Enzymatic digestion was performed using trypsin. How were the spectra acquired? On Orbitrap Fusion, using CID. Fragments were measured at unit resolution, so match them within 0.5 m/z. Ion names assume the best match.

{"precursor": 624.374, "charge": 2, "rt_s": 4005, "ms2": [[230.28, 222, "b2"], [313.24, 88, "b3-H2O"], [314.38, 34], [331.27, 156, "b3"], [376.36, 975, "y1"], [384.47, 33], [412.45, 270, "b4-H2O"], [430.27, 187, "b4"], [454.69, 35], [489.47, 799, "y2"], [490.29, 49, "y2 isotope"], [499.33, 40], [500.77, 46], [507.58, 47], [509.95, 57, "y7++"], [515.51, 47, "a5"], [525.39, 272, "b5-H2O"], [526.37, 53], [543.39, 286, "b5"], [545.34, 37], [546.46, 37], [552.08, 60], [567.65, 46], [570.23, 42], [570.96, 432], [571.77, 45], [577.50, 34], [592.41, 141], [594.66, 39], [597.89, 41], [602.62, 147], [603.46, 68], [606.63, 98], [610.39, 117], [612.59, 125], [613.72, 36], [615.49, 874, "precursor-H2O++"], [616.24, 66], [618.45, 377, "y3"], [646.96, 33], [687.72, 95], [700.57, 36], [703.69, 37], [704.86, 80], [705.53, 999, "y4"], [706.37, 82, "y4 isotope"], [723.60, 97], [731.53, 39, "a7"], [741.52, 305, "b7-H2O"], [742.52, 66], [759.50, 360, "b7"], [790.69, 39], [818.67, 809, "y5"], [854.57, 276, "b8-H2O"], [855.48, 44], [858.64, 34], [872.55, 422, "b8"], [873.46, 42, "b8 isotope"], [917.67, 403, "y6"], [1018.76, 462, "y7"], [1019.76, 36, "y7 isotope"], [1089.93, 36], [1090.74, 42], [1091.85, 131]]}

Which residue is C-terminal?
K, that is, lysine.

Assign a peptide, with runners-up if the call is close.
1. TQTVLSELK[TMT6plex]: near certain, 99%